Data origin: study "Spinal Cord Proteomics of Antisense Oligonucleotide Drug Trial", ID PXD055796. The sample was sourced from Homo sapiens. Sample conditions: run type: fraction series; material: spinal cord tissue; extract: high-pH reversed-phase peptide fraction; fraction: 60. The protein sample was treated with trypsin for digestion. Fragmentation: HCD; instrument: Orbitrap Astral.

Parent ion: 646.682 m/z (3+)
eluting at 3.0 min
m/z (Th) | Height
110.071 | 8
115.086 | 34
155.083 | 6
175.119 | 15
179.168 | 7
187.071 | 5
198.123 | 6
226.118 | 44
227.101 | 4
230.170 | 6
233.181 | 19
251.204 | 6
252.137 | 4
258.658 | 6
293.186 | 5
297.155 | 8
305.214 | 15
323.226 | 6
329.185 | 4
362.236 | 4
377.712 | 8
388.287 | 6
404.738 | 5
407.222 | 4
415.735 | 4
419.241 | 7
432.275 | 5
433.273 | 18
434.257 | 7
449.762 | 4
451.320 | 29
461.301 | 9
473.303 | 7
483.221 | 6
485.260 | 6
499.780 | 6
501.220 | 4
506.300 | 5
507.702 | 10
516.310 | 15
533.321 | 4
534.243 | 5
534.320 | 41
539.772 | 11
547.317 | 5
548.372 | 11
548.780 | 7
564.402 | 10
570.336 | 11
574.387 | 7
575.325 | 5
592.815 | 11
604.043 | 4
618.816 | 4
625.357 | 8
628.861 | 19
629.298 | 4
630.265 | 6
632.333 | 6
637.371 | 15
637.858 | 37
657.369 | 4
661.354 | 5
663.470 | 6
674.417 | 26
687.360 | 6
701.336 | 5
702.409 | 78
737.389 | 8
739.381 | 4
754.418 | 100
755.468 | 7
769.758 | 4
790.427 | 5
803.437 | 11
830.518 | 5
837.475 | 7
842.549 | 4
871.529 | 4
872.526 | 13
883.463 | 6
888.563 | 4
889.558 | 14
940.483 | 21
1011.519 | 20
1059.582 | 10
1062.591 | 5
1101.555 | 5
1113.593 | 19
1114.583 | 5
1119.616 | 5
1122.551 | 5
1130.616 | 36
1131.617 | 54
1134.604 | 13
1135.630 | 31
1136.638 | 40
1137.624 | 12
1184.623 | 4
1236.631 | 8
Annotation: 175.119 = y1, 570.336 = y6, 657.369 = y7, 329.185 = y7++, 754.418 = y8, 377.712 = y8++, 883.463 = y9, 940.483 = y10, 1011.519 = y11, 1236.631 = y13, 618.816 = y13++, 362.236 = b1, 433.273 = b2, 534.320 = b3, 702.409 = b5, 1184.623 = b10, 737.389 = y8-NH3, 1122.551 = y12-NH3, 516.310 = b3-H2O, 674.417 = a5, 297.155 = internal APQ, 483.221 = internal PQAGE, 305.214 = whole tag
Possible peptides:
1. (tmtpro)-GATPAPQAGEPSPGLGAR | almost certain
Mods: a TMTpro tag on the N-terminus
Formula: C77[13C]7H137N23[15N]2O27
Backbone bonds with an ion: 11 of 17
Protein match: Reticulon-1 (RTN1, Q16799)
Residues: 37-54
Residues whose order the peaks leave open: P4-A5, P6-Q7, P13-A17